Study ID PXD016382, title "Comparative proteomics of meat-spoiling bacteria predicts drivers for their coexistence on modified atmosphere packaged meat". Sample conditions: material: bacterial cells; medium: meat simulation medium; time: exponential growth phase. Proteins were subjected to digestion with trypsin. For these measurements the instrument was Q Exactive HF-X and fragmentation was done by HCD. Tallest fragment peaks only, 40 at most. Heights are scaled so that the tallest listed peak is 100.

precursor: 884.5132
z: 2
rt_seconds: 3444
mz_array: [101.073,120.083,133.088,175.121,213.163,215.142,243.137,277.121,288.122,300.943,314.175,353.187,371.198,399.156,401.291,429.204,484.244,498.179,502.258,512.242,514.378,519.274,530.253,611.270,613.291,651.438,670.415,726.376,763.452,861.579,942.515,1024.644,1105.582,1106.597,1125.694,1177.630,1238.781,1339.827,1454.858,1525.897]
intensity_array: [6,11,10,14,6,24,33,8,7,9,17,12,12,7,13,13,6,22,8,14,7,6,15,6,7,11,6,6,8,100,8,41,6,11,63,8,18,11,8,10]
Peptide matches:
1. IEADTLTYPIHIIIR (0.98)
Modified residues: none; Calculated mass: 1766.9931 Da; Intensity explained: 73%; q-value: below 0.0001; Measured neutral mass: 1767.012 Da
Interpreted peaks:
m/z 861.579: y7
m/z 1125.694: y9
m/z 1024.644: y8
m/z 243.137: b2
m/z 215.142: a2
m/z 1238.781: y10
m/z 314.175: b3
m/z 530.253: b5
m/z 512.242: b5-H2O
m/z 175.121: y1
m/z 401.291: y3
m/z 429.204: b4
m/z 651.438: y5
m/z 1339.827: y11
m/z 1525.897: y13
m/z 502.258: a5
m/z 1454.858: y12
m/z 763.452: y13 2+
m/z 288.122: ADT internal
m/z 514.378: y4
m/z 726.376: b7-H2O
m/z 670.415: y11 2+